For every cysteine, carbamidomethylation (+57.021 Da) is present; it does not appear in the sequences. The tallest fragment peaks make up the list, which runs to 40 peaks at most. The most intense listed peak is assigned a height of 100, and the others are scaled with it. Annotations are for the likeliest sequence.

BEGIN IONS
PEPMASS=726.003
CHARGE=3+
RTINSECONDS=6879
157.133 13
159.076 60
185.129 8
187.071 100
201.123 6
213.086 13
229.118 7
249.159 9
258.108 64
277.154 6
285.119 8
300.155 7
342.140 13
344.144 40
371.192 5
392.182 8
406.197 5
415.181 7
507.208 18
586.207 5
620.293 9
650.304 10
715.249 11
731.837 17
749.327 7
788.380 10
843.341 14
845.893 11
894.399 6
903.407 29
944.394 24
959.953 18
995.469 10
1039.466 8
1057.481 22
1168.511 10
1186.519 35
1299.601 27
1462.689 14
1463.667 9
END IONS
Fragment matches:
internal AL-CO	157.133
a2	159.076
internal AL	185.129
b2	187.071
internal LD-CO	201.123
internal LD	229.118
internal LY-CO	249.159
b3	258.108
internal LY	277.154
y2	285.119
internal ALD	300.155
y3	342.140
internal LDD	344.144
b4	371.192
internal DLY	392.182
internal YIE	406.197
internal ALDD	415.181
internal DDLY	507.208
y5	586.207
y11 2+	650.304
y6	715.249
y12 2+	731.837
y13 2+	788.380
y7	843.341
y14 2+	845.893
y15-H2O 2+	894.399
y15 2+	903.407
y8	944.394
y16 2+	959.953
y17 2+	995.469
y9-H2O	1039.466
y9	1057.481
y10-H2O	1168.511
y10	1186.519
y11	1299.601
Proposed sequence: DAALDDLYIELTKEEDGHE
Probability: 99%
Mods: none
Calculated monoisotopic mass: 2174.9855 Da
Bond coverage: 15 of 18
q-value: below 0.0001
Taxon: Bacillus atrophaeus

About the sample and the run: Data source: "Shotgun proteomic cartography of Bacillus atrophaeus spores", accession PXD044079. Sample: Bacillus atrophaeus ATCC 9372. The sample: strain: ATCC 9372; material: spores; extract: SDS-PAGE single band, trypsin digest. The protease here was trypsin. Acquired on Q Exactive HF.